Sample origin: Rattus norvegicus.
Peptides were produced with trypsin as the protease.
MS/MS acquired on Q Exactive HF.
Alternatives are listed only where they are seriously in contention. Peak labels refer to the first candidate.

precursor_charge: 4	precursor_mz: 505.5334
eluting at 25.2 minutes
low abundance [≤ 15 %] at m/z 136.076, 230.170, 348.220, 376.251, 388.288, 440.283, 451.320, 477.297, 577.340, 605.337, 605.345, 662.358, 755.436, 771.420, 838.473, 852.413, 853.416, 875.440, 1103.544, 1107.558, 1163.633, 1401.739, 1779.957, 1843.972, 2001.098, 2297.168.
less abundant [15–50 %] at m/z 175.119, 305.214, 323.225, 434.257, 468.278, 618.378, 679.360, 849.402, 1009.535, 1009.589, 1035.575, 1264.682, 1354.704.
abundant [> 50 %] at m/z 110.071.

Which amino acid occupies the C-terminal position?
Arginine (R).

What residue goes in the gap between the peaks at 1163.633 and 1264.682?
They sit 101.049 apart, and that matches threonine (T) (residue mass 101.048).

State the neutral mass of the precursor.
(m/z − 1.00728) × 4 = 2018.104 Da.

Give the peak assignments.
- y1 +R, 175.12
- y6, 1035.58
- y7 +Q, 1163.63
- y8 +T, 1264.68
- y9 +H, 1401.74
- b1 +[+304.2071]-A, 376.25
- b3 +EI, 618.38
- b4 +H, 755.44
- b5-H2O, 838.47
- a2, 477.30
- imm. H, 110.07
- whole tag, 305.21

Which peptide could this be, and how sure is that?
[+304.2071]-AEIHTQPSDK[+304.2071]ER (confidence 0.99)

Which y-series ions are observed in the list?
y1, y6, y7, y8 and y9.